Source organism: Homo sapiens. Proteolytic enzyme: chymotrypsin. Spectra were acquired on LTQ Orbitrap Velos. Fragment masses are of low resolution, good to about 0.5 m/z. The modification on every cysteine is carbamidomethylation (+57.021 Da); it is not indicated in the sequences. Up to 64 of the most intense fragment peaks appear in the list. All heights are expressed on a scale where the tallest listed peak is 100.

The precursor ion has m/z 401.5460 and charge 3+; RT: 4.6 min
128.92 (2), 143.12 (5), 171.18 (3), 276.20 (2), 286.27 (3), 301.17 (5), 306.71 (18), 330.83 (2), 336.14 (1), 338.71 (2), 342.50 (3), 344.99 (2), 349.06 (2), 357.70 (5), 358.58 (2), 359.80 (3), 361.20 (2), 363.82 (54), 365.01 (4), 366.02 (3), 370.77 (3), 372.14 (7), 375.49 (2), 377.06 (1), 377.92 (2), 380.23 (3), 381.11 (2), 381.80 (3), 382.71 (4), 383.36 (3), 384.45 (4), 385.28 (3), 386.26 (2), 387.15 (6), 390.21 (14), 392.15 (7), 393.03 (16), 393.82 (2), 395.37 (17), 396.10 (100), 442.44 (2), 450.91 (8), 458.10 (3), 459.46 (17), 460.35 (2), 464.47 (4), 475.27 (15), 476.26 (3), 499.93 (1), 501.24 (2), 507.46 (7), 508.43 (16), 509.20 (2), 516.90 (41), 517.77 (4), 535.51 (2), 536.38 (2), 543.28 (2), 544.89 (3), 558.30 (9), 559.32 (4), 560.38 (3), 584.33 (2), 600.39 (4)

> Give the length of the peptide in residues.
11 residues long.

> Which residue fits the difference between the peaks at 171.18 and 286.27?
A difference of 115.09 is observed; it matches aspartate (D), residue mass 115.03.

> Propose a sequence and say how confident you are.
1. GLDRTGKGERN (prob. 0.99)

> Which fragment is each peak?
[(143.12, "a2"), (171.18, "b2"), (286.27, "b3"), (306.71, "y8(3+)"), (393.03, "b8(2+)"), (459.46, "y8(2+)"), (475.27, "y4"), (476.26, "y4 iso1"), (516.90, "y9(2+)"), (600.39, "b6")]

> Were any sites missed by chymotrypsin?
No cut occurred after L2, so the count is 1.